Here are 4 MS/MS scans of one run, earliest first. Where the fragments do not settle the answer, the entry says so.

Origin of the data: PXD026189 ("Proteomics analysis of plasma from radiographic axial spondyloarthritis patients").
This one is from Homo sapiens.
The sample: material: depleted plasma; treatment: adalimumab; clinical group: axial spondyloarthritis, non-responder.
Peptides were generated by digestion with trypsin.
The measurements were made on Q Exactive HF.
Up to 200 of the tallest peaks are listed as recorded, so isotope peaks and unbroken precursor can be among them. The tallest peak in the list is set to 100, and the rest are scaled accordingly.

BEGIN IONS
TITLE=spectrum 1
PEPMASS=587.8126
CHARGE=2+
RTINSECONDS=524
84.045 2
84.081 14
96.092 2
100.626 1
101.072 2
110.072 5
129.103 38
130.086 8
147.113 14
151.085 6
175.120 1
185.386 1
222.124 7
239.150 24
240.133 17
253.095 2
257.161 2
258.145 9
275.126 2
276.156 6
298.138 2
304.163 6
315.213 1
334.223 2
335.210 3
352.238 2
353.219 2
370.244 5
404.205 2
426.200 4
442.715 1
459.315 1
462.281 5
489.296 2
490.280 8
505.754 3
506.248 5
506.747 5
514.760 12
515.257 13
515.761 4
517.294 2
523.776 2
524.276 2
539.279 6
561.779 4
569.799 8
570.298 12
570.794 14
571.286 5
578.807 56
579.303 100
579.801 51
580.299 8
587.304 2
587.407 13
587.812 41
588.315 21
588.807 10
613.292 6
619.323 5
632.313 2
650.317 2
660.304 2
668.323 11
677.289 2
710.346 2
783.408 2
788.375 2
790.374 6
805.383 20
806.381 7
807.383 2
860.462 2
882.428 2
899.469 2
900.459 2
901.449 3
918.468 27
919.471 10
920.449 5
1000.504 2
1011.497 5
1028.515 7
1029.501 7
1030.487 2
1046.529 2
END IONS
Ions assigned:
| m/z | ion |
|---|---|
| 84.045 | imm(E-H2O) |
| 84.081 | imm(K-NH3) |
| 101.072 | a1 |
| 110.072 | imm(H) |
| 129.103 | y1-H2O |
| 130.086 | y1-NH3 |
| 147.113 | y1 |
| 239.150 | b2-H2O |
| 240.133 | b2-NH3 |
| 257.161 | b2 |
| 298.138 | y2 |
| 352.238 | b3-H2O |
| 353.219 | b3-NH3 |
| 370.244 | b3 |
| 426.200 | y3 |
| 489.296 | b4-H2O |
| 490.280 | b4-NH3 |
| 505.754 | b8-H2O^2+ |
| 506.248 | b8-NH3^2+ |
| 506.747 | b8-NH3^2+ isotope |
| 514.760 | b8^2+ |
| 515.257 | b8^2+ isotope |
| 515.761 | b8^2+ 2nd isotope |
| 539.279 | y4 |
| 578.807 | precursor-H2O^2+ |
| 579.303 | precursor-NH3^2+ |
| 579.801 | precursor-NH3^2+ isotope |
| 580.299 | precursor-NH3^2+ 2nd isotope |
| 587.812 | precursor^2+ |
| 588.315 | precursor^2+ isotope |
| 619.323 | b5-NH3 |
| 650.317 | y5-H2O |
| 668.323 | y5 |
| 805.383 | y6 |
| 806.381 | y6 isotope |
| 807.383 | y6 2nd isotope |
| 860.462 | b7-NH3 |
| 900.459 | y7-H2O |
| 901.449 | y7-NH3 |
| 918.468 | y7 |
| 919.471 | y7 isotope |
| 1011.497 | b8-NH3 |
| 1028.515 | b8 |
Sequence: QKLHELQEK plus a sodium ion in place of a proton (+21.982 Da), site not determined (0.90)
Protein match: Apolipoprotein A-I (APOA1, P02647)
Taxon: Homo sapiens

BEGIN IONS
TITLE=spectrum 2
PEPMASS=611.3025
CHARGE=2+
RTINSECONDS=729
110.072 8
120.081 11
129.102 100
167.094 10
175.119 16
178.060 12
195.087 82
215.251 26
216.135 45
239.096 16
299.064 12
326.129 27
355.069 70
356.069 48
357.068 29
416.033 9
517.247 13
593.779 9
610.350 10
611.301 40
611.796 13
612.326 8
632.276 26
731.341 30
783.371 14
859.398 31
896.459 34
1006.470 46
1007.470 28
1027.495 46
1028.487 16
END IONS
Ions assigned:
| m/z | ion |
|---|---|
| 120.081 | imm(F) |
| 175.119 | y1 |
| 216.135 | b2 |
| 517.247 | y4 |
| 611.301 | precursor^2+ |
| 632.276 | y5 |
| 731.341 | y6 |
| 859.398 | y7 |
| 1006.470 | y8 |
| 1007.470 | y8 isotope |
Sequence: SKFQVDNNNR (0.99)
Chemical formula: C50H80N18O18
Explained intensity: 32%
Protein match: Alpha-2-macroglobulin (A2M, P01023)
Taxon: Homo sapiens

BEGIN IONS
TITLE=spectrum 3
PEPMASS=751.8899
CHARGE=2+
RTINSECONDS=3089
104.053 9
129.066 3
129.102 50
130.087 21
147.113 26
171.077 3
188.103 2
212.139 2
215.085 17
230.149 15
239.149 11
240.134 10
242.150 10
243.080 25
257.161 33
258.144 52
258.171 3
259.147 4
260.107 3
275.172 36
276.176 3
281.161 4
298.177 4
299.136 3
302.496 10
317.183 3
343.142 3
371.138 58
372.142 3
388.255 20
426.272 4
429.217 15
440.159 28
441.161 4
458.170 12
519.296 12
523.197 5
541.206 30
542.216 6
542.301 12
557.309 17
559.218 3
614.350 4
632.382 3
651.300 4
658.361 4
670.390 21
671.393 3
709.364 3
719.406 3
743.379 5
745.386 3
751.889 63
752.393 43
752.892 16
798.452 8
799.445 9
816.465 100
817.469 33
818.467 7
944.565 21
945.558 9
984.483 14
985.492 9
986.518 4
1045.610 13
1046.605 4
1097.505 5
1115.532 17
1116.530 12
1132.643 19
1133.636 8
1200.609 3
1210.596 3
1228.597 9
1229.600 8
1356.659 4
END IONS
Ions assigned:
| m/z | ion |
|---|---|
| 104.053 | imm(M) |
| 129.102 | y1-H2O |
| 130.087 | y1-NH3 |
| 147.113 | y1 |
| 212.139 | internal TK-H2O |
| 215.085 | a2 |
| 230.149 | internal TK |
| 242.150 | internal IQ |
| 243.080 | b2 |
| 257.161 | y2-H2O |
| 258.144 | y2-NH3 |
| 259.147 | y2-NH3 isotope |
| 275.172 | y2 |
| 276.176 | y2 isotope |
| 298.177 | internal PSL |
| 317.183 | internal STK |
| 343.142 | a3 |
| 371.138 | b3 |
| 372.142 | b3 isotope |
| 388.255 | y3 |
| 426.272 | internal KPSL |
| 429.217 | internal PSLM |
| 440.159 | b4-H2O |
| 441.161 | b4-H2O isotope |
| 458.170 | b4 |
| 519.296 | y4 |
| 541.206 | b5-H2O |
| 542.301 | internal PSLMI |
| 559.218 | b5 |
| 632.382 | y5 |
| 719.406 | y6 |
| 743.379 | precursor-NH3^2+ |
| 751.889 | precursor^2+ |
| 752.393 | precursor^2+ isotope |
| 752.892 | precursor^2+ 2nd isotope |
| 798.452 | y7-H2O |
| 799.445 | y7-NH3 |
| 816.465 | y7 |
| 817.469 | y7 isotope |
| 818.467 | y7 2nd isotope |
| 944.565 | y8 |
| 984.483 | b9 |
| 985.492 | b9 isotope |
| 1045.610 | y9 |
| 1046.605 | y9 isotope |
| 1097.505 | b10-H2O |
| 1115.532 | b10 |
| 1116.530 | b10 isotope |
| 1132.643 | y10 |
| 1200.609 | a11 |
| 1210.596 | b11-H2O |
| 1228.597 | b11 |
| 1229.600 | b11 isotope |
| 1356.659 | b12 |
Sequence: C(pyrocam)VQSTKPSLMIQK (0.75)

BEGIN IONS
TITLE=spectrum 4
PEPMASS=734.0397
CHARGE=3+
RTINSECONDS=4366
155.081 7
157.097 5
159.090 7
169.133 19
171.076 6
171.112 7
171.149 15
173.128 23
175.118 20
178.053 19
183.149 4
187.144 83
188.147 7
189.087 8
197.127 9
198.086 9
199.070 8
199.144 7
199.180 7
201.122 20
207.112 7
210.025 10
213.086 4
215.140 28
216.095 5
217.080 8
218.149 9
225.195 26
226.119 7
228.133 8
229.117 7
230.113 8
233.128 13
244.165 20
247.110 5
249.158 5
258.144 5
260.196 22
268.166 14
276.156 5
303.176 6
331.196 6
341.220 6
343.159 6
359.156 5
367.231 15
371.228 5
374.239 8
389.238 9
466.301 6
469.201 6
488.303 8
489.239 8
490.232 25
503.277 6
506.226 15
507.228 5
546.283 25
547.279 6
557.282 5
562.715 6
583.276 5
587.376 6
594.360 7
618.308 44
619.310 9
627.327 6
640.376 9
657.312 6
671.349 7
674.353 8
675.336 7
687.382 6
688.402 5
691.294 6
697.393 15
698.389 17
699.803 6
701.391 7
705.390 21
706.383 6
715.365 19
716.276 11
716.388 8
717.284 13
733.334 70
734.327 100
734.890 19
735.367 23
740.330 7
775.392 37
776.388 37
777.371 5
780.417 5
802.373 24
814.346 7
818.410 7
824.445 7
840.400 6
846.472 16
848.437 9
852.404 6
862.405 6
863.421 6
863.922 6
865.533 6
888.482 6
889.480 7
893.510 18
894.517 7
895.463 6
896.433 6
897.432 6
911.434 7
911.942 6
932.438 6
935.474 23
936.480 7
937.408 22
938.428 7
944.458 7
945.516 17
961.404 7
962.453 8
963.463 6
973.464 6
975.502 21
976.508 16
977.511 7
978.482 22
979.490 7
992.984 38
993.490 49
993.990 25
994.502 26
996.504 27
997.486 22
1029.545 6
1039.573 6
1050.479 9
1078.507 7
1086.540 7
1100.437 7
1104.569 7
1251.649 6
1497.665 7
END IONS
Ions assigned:
| m/z | ion |
|---|---|
| 169.133 | a2 |
| 197.127 | b2 |
| 201.122 | y2-NH3 |
| 218.149 | y2 |
| 228.133 | internal GVA |
| 268.166 | internal PVA |
| 343.159 | internal DGVA |
| 367.231 | b4 |
| 374.239 | y4 |
| 466.301 | b5 |
| 546.283 | y6 |
| 594.360 | b6 |
| 657.312 | y7-NH3 |
| 674.353 | y7 |
| 775.392 | y8 |
| 780.417 | b8 |
| 888.482 | y9 |
| 889.480 | y9 isotope |
| 895.463 | b9 |
| 975.502 | y10 |
| 976.508 | y10 isotope |
| 977.511 | y10 2nd isotope |
| 978.482 | b10-H2O |
| 979.490 | b10-H2O isotope |
| 992.984 | y20-H2O^2+ |
| 993.490 | y20-H2O^2+ isotope |
| 993.990 | y20-H2O^2+ 2nd isotope |
| 996.504 | b10 |
| 1086.540 | y11-H2O |
| 1104.569 | y11 |
Sequence: VPVAVQGEDTVQ(deam)SLTQGDGVAK with an M+1 precursor (0.80)